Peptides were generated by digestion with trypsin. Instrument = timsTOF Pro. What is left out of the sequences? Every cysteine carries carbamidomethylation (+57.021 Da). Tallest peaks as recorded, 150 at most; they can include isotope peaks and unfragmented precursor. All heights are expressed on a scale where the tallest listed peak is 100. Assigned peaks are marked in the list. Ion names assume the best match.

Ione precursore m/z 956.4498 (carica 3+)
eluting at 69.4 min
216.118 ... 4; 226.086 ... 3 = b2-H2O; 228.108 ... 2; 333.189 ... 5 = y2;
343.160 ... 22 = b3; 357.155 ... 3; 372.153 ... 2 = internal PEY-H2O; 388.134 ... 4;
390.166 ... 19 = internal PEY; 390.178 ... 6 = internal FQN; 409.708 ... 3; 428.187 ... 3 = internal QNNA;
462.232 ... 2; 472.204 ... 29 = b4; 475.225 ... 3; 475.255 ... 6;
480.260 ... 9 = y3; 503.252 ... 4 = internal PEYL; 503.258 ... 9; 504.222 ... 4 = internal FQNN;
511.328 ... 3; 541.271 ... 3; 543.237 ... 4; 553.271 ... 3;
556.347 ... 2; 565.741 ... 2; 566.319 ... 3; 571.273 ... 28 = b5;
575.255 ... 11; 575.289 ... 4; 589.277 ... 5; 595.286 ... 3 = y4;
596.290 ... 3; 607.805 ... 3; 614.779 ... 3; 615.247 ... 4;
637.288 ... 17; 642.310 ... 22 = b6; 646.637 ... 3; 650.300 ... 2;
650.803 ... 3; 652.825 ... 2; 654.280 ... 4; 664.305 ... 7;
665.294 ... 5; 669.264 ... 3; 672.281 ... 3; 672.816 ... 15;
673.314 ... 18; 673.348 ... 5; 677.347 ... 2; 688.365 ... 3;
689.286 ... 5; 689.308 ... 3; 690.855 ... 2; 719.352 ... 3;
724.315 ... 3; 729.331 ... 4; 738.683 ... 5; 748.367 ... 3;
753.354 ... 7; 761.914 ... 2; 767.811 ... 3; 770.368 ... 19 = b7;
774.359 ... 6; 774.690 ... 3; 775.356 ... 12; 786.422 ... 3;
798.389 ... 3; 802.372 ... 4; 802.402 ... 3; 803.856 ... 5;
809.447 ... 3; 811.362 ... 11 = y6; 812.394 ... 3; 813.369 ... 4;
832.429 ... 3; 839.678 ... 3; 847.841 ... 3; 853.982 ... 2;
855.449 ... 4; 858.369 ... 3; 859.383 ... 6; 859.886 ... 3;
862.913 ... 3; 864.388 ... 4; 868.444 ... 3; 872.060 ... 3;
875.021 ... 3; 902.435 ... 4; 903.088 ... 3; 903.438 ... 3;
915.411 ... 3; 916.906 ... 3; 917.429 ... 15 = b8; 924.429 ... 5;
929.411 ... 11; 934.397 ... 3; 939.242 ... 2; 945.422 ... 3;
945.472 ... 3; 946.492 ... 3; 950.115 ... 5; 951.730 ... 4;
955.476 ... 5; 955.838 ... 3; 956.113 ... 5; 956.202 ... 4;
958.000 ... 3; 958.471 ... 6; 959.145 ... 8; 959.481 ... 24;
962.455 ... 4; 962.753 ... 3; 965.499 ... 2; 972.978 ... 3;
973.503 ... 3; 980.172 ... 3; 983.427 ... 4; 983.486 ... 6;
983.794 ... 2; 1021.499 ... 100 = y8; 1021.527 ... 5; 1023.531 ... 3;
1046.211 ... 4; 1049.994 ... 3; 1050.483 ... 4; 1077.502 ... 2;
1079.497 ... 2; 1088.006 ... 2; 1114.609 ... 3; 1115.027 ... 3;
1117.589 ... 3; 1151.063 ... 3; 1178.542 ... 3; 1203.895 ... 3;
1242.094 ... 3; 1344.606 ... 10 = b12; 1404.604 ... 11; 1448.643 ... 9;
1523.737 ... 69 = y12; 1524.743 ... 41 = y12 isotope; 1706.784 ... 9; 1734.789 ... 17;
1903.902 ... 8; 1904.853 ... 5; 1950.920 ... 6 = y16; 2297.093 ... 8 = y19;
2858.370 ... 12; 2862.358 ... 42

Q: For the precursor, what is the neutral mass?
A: First m/z − 1.00728, then × 3: 2866.328 Da.

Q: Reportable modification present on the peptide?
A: None.

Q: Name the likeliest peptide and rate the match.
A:
* NEVEVAQFQNNAPEYLPLSEDFWK 99%

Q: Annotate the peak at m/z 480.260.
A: It is y3 at m/z 480.260: the last 3 residues (FWK), charge 1+.

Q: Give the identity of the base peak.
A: The ion observed at m/z 1021.499 is y8. It represents the last 8 residues (PLSEDFWK), charge 1+.